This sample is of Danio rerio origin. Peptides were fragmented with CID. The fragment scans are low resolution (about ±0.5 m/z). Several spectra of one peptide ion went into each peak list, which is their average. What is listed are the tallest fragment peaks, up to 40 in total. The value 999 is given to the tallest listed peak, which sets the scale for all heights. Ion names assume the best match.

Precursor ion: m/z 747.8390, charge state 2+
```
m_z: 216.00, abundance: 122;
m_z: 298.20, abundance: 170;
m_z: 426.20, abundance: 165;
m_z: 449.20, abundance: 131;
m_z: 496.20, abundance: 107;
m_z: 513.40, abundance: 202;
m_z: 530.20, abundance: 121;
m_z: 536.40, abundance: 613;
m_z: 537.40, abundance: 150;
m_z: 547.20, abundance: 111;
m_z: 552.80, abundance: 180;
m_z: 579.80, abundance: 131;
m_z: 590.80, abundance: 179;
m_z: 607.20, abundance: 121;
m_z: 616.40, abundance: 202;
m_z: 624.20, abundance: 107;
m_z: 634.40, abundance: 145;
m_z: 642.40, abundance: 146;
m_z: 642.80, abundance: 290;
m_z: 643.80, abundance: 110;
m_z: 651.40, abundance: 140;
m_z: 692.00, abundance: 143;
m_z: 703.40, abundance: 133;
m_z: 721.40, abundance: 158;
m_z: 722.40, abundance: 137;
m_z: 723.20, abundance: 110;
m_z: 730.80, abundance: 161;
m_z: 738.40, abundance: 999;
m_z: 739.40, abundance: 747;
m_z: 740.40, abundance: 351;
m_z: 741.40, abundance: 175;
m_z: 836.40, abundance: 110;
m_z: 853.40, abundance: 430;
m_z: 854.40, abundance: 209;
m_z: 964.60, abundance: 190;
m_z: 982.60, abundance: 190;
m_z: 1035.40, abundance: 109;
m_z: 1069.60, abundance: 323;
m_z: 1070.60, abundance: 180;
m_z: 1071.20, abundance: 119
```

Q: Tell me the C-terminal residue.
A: Lysine, K.

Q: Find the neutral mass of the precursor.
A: By the relation M = (m/z − 1.00728) × 2, M is 1493.663 Da.

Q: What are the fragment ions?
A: 536.40 is y4, 651.40 is y5 +D, 738.40 is y6 +S, 853.40 is y7 +D, 982.60 is y8 +E, 1069.60 is y9 +S, 642.80 is y11^2 +SQ, 298.20 is b3 +Q(pyro)VS, 426.20 is b4 +Q, 513.40 is b5 +S, 642.40 is b6 +E, 721.40 is y6-17, 836.40 is y7-17, 964.60 is y8-18, 496.20 is b5-17, 624.20 is b6-18, 537.40 is y4 13C, 854.40 is y7 13C, 1070.60 is y9 13C

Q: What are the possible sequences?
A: Q(pyro)VSQSEDSDFNKK (very high)

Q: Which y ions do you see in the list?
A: y4, y5, y6, y7, y8, y9 and y11.

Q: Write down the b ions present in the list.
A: b3, b4, b5 and b6.

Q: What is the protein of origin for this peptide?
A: Protein leg1a (leg1a, A5PF61), residues 198 to 210.